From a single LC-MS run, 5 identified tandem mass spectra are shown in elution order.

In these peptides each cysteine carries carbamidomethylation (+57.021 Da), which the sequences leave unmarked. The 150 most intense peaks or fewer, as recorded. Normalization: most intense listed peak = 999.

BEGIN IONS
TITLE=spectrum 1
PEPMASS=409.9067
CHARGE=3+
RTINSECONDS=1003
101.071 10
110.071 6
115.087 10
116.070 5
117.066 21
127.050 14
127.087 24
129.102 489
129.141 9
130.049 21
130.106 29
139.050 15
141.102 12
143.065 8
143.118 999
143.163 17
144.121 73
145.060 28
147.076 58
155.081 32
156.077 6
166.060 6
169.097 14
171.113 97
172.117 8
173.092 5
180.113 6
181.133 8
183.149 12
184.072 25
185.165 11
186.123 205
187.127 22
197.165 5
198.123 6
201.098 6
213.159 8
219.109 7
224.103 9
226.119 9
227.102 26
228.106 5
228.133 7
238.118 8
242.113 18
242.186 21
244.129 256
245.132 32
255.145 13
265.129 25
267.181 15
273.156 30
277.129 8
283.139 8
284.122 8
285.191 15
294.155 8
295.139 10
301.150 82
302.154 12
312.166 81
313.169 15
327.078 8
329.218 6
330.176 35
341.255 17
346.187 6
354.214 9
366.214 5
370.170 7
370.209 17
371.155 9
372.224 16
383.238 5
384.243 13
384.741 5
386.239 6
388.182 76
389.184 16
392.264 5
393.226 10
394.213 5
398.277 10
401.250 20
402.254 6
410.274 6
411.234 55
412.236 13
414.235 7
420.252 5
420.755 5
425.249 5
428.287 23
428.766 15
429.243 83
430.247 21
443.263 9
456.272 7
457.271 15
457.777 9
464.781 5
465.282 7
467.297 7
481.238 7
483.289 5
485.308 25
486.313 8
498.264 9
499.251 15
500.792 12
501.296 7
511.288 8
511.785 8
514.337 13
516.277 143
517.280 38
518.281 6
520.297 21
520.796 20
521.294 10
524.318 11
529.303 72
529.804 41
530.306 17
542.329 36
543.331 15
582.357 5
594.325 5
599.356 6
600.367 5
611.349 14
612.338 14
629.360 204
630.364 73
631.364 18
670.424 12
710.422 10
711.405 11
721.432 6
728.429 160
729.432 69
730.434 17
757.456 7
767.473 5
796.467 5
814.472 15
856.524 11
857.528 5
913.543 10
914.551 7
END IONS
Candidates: {"GIGSGKVLKSGPQ": "confident"}
Error: -0.0 ppm
Matched intensity: 71%
Order not fixed by the main ion series: G1-I2
Fragment assignments:
- 101.071: immonium Q
- 117.066: GS-CO internal
- 127.050: GS-H2O internal
- 127.087: GP-CO internal
- 130.049: y1-NH3
- 143.118: a2
- 144.121: a2 isotope
- 145.060: GS internal
- 147.076: y1
- 155.081: GP internal
- 171.113: b2
- 172.117: b2 isotope
- 185.165: VL-CO internal
- 186.123: GK internal
- 187.127: GK internal isotope
- 213.159: VL internal
- 224.103: SGP-H2O internal
- 226.119: y2-H2O
- 227.102: y2-NH3
- 228.106: y2-NH3 isotope
- 228.133: b3
- 242.113: SGP internal
- 242.186: LK internal
- 244.129: y2
- 245.132: y2 isotope
- 255.145: SGK-H2O internal
- 273.156: SGK internal
- 283.139: y3-H2O
- 284.122: y3-NH3
- 285.191: GKV internal
- 301.150: y3
- 302.154: y3 isotope
- 329.218: LKS internal
- 330.176: GSGK internal
- 341.255: KVL internal
- 370.170: y4-H2O
- 370.209: KSGP internal
- 371.155: y4-NH3
- 372.224: SGKV internal
- 386.239: LKSG internal
- 388.182: y4
- 389.184: y4 isotope
- 398.277: GKVL internal
- 420.252: y8-NH3²⁺
- 420.755: y8-NH3²⁺ isotope
- 428.287: VLKS internal
- 428.766: y8²⁺
- 457.271: y9²⁺
- 498.264: y5-H2O
- 499.251: y5-NH3
- 500.792: y10²⁺
- 501.296: y10²⁺ isotope
- 516.277: y5
- 517.280: y5 isotope
- 518.281: y5 2nd isotope
- 520.297: y11-H2O²⁺
- 520.796: y11-H2O²⁺ isotope
- 521.294: y11-H2O²⁺ 2nd isotope
- 529.303: y11²⁺
- 529.804: y11²⁺ isotope
- 530.306: y11²⁺ 2nd isotope
- 599.356: b7
- 611.349: y6-H2O
- 612.338: y6-NH3
- 629.360: y6
- 630.364: y6 isotope
- 631.364: y6 2nd isotope
- 710.422: y7-H2O
- 711.405: y7-NH3
- 728.429: y7
- 729.432: y7 isotope
- 730.434: y7 2nd isotope
- 856.524: y8
- 857.528: y8 isotope
- 913.543: y9
- 914.551: y9 isotope

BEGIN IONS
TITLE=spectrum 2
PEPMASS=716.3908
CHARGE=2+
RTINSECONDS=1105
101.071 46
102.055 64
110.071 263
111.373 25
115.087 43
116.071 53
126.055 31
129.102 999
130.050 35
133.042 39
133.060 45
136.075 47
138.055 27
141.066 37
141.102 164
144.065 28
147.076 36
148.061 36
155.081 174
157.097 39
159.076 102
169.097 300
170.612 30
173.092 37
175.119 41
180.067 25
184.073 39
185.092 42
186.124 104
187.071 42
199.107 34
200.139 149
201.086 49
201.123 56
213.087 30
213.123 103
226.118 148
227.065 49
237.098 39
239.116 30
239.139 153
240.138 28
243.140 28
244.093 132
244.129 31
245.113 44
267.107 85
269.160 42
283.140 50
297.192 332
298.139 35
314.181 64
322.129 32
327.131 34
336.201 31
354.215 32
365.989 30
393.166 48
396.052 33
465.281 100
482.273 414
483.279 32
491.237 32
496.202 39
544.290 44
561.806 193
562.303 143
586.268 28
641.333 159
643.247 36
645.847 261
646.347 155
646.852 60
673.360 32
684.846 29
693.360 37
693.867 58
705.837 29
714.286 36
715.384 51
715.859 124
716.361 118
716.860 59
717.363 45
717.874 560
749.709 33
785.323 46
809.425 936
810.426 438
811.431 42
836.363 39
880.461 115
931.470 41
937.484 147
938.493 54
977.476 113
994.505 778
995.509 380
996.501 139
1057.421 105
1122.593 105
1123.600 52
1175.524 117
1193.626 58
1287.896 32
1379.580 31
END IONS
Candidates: {"[+42.0106]-VPAKGGAPAPSRGPQ": "confident"}
Error: +2.8 ppm
Matched intensity: 48%
Order not fixed by the main ion series: P8-A9, S11-G13
Fragment assignments:
- 101.071: immonium Q
- 130.050: y1-NH3
- 147.076: y1
- 226.118: y2-H2O
- 239.139: b2
- 244.129: y2
- 283.140: y3-H2O
- 297.192: PAK internal
- 314.181: AKGG internal
- 354.215: PAKG internal
- 482.273: PAKGGA internal
- 483.279: PAKGGA internal isotope
- 544.290: y5
- 561.806: y12²⁺
- 562.303: y12²⁺ isotope
- 641.333: y6
- 645.847: y14²⁺
- 646.347: y14²⁺ isotope
- 646.852: y14²⁺ 2nd isotope
- 809.425: y8
- 810.426: y8 isotope
- 811.431: y8 2nd isotope
- 880.461: y9
- 937.484: y10
- 938.493: y10 isotope
- 977.476: y11-NH3
- 994.505: y11
- 995.509: y11 isotope
- 1122.593: y12
- 1123.600: y12 isotope
- 1193.626: y13

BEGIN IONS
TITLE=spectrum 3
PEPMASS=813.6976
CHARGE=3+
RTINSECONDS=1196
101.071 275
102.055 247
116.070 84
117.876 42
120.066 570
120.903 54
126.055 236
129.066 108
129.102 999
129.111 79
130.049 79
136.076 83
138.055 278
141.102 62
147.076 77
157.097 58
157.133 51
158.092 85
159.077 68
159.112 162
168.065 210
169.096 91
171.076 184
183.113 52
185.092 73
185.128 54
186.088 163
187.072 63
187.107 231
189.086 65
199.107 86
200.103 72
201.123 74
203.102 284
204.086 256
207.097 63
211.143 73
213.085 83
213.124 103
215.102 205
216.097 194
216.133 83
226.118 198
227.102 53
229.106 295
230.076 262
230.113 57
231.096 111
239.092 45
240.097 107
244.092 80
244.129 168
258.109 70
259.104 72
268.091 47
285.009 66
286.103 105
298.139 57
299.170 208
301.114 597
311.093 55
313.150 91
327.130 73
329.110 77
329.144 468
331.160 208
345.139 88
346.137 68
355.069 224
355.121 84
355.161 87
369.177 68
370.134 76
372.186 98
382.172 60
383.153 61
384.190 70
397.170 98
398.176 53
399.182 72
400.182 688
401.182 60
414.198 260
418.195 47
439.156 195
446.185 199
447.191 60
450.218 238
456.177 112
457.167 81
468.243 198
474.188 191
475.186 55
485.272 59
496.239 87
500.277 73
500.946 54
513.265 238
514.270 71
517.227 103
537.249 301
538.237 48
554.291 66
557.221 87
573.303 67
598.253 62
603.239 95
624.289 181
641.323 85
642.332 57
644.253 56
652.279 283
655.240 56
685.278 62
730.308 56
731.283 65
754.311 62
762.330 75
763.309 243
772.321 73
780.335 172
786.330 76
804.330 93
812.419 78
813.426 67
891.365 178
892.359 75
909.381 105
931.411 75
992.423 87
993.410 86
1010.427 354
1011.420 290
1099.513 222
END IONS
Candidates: {"VDNALQSGNSQESVTEQDSKDST": "confident"}
Error: +1.2 ppm
Matched intensity: 42%
Order not fixed by the main ion series: V1-D2, S7-V14, K20-D21
Fragment assignments:
- 101.071: immonium Q
- 102.055: y1-H2O
- 120.066: y1
- 187.107: a2
- 189.086: y2-H2O
- 207.097: y2
- 215.102: b2
- 259.104: SGN internal
- 299.170: NAL internal
- 301.114: DNA internal
- 313.150: DSK-H2O internal
- 327.130: SQE-H2O internal
- 329.144: b3
- 331.160: DSK internal
- 345.139: SQE internal
- 346.137: SGNS internal
- 372.186: a4
- 382.172: b4-H2O
- 383.153: b4-NH3
- 400.182: b4
- 401.182: b4 isotope
- 414.198: DNAL internal
- 418.195: SKDS internal
- 446.185: y8-H2O²⁺
- 450.218: y4
- 485.272: a5
- 496.239: b5-NH3
- 513.265: b5
- 514.270: b5 isotope
- 537.249: y5
- 641.323: b6
- 642.332: b6 isotope
- 652.279: y6
- 762.330: y7-H2O
- 763.309: y7-NH3
- 780.335: y7
- 891.365: y8-H2O
- 909.381: y8
- 992.423: y9-H2O
- 1010.427: y9

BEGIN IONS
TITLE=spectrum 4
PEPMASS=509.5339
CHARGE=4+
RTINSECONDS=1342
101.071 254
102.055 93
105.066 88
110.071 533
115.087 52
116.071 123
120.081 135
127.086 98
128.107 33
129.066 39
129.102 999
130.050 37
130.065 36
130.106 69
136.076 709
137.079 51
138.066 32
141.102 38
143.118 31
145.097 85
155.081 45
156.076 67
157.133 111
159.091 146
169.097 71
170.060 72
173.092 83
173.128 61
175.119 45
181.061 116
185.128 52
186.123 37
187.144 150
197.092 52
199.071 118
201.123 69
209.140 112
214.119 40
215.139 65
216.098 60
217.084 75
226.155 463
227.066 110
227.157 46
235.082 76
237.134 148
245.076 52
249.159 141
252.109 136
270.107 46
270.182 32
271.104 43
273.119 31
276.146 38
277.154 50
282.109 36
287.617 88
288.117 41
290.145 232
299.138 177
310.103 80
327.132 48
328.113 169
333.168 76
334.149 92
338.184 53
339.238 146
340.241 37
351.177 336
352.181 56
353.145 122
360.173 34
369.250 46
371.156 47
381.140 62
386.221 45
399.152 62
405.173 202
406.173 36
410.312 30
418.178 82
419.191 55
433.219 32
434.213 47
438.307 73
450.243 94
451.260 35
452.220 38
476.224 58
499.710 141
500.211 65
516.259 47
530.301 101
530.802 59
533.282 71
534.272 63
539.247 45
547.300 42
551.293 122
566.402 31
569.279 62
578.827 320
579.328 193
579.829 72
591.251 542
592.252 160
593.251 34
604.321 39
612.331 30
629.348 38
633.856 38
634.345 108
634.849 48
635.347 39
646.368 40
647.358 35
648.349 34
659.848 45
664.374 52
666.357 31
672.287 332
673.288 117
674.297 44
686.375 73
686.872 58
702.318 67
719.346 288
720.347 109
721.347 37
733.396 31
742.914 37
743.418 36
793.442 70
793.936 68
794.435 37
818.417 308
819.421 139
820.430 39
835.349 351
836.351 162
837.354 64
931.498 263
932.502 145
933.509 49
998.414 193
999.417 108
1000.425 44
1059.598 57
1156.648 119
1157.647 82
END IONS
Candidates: {"VNHVTLSQPKIVKWDRD": "confident"}
Error: +2.7 ppm
Matched intensity: 44%
Order not fixed by the main ion series: V1-N2, S7-Q8, R16-D17
Fragment assignments:
- 101.071: immonium Q
- 110.071: immonium H
- 159.091: immonium W
- 186.123: a2
- 197.092: b2-NH3
- 214.119: b2
- 273.119: y2-NH3
- 287.617: y4-NH3²⁺
- 288.117: y4-NH3²⁺ isotope
- 290.145: y2
- 333.168: b3-H2O
- 334.149: b3-NH3
- 338.184: HVT internal
- 339.238: PKI internal
- 340.241: PKI internal isotope
- 351.177: b3
- 352.181: b3 isotope
- 360.173: y5²⁺
- 386.221: y9³⁺
- 405.173: y3
- 406.173: y3 isotope
- 433.219: b4-NH3
- 438.307: PKIV internal
- 450.243: b4
- 530.301: y8²⁺
- 530.802: y8²⁺ isotope
- 533.282: b5-H2O
- 534.272: b5-NH3
- 551.293: b5
- 566.402: PKIVK internal
- 578.827: y9²⁺
- 579.328: y9²⁺ isotope
- 579.829: y9²⁺ 2nd isotope
- 591.251: y4
- 592.252: y4 isotope
- 593.251: y4 2nd isotope
- 633.856: y10-H2O²⁺
- 634.345: y10-NH3²⁺
- 634.849: y10-NH3²⁺ isotope
- 635.347: y10-NH3²⁺ 2nd isotope
- 646.368: b6-H2O
- 664.374: b6
- 686.375: y11²⁺
- 686.872: y11²⁺ isotope
- 702.318: y5-NH3
- 719.346: y5
- 720.347: y5 isotope
- 721.347: y5 2nd isotope
- 733.396: b7-H2O
- 742.914: y12²⁺
- 743.418: y12²⁺ isotope
- 793.442: y13²⁺
- 793.936: y13²⁺ isotope
- 794.435: y13²⁺ 2nd isotope
- 818.417: y6
- 819.421: y6 isotope
- 820.430: y6 2nd isotope
- 931.498: y7
- 932.502: y7 isotope
- 933.509: y7 2nd isotope
- 1059.598: y8
- 1156.648: y9
- 1157.647: y9 isotope

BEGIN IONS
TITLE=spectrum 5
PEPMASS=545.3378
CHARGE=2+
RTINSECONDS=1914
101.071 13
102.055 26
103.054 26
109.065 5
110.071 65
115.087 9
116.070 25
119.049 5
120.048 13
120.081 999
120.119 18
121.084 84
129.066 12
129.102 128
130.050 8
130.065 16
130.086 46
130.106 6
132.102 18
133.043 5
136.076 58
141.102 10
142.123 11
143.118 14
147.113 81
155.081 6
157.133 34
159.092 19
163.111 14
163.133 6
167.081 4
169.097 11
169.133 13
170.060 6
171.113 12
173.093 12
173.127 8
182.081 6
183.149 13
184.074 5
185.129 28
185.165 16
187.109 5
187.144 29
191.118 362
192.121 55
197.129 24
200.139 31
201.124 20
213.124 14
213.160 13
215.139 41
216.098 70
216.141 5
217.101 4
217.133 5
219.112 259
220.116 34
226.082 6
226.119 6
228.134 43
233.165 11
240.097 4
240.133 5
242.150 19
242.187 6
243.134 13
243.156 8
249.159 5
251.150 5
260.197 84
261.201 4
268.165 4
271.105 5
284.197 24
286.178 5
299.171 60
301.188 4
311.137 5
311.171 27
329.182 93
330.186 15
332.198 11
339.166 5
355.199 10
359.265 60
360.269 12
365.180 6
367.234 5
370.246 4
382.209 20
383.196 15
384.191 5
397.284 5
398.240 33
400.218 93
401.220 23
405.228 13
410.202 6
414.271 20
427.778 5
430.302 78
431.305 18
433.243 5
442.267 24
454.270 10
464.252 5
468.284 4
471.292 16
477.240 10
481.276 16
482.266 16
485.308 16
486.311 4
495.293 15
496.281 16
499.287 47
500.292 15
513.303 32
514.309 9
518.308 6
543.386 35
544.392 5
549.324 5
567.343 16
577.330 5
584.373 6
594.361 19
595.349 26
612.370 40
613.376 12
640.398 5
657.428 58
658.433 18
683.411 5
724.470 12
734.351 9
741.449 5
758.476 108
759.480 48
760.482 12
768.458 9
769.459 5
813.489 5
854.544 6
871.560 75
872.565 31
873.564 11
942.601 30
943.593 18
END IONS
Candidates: {"FALTNIAVLK": "confident"}
Error: +1.5 ppm
Matched intensity: 75%
Order not fixed by the main ion series: none
Fragment assignments:
- 120.081: immonium F
- 121.084: immonium F isotope
- 129.102: y1-H2O
- 130.086: y1-NH3
- 143.118: AV-CO internal
- 147.113: y1
- 157.133: AL-CO internal
- 171.113: AV internal
- 185.129: AL internal
- 185.165: VL-CO internal
- 187.144: LT-CO internal
- 191.118: a2
- 192.121: a2 isotope
- 197.129: LT-H2O internal
- 200.139: NI-CO internal
- 213.160: VL internal
- 215.139: LT internal
- 216.098: TN internal
- 216.141: LT internal isotope
- 217.101: TN internal isotope
- 219.112: b2
- 220.116: b2 isotope
- 228.134: NI internal
- 242.187: y2-H2O
- 260.197: y2
- 261.201: y2 isotope
- 268.165: ALT-H2O internal
- 284.197: IAV internal
- 286.178: ALT internal
- 299.171: NIA internal
- 311.171: LTN-H2O internal
- 329.182: LTN internal
- 330.186: LTN internal isotope
- 332.198: b3
- 359.265: y3
- 360.269: y3 isotope
- 397.284: IAVL internal
- 398.240: NIAV internal
- 400.218: ALTN internal
- 401.220: ALTN internal isotope
- 430.302: y4
- 431.305: y4 isotope
- 433.243: b4
- 442.267: LTNI internal
- 543.386: y5
- 544.392: y5 isotope
- 640.398: y6-NH3
- 657.428: y6
- 658.433: y6 isotope
- 741.449: y7-NH3
- 758.476: y7
- 759.480: y7 isotope
- 760.482: y7 2nd isotope
- 871.560: y8
- 872.565: y8 isotope
- 873.564: y8 2nd isotope
- 942.601: y9

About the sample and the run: The sample was prepared from Homo sapiens. The sample: strain: EBV-transformed B-lymphoblastoid cell line; material: cells; medium: RPMI with 10% fetal calf serum; extract: HLA-DQ bound peptides, anti-DQ affinity purification and acid elution; method: nano-LC C18, Q Exactive data-dependent acquisition, positive mode. MS/MS fragmentation: HCD.